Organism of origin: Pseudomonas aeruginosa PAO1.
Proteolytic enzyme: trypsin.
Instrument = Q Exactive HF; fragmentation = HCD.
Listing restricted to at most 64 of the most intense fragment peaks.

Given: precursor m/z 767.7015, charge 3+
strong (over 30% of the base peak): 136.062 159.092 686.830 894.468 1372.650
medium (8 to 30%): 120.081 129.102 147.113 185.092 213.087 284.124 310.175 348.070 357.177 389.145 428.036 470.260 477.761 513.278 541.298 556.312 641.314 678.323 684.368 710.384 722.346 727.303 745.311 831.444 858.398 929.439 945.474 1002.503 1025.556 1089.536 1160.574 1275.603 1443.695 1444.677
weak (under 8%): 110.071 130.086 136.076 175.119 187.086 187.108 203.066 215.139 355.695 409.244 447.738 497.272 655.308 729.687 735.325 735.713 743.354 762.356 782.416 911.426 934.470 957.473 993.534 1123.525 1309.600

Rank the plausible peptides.
SDWPSTAIAPDASGNFQFVYK 99%

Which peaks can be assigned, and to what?
120.081: imm. F | 129.102: y1-H2O | 130.086: y1-NH3 | 136.076: imm. Y | 147.113: y1 | 159.092: imm. W | 185.092: internal-PS | 203.066: b2 | 213.087: internal-PD | 284.124: internal-APD | 310.175: y2 | 357.177: internal-PSTA | 389.145: b3 | 409.244: y3 | 470.260: internal-PSTAI | 541.298: internal-PSTAIA | 556.312: y4 | 678.323: y12-NH3++ | 684.368: y5 | 686.830: y12++ | 722.346: y13++ | 727.303: b7-H2O | 745.311: b7 | 831.444: y6 | 858.398: b8 | 911.426: b9-H2O | 929.439: b9 | 945.474: y7 | 1002.503: y8 | 1089.536: y9 | 1160.574: y10 | 1275.603: y11 | 1372.650: y12 | 1443.695: y13

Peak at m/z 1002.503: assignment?
m/z 1002.503: y8, the last 8 residues (GNFQFVYK), charge 1+.

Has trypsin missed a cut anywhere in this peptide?
None.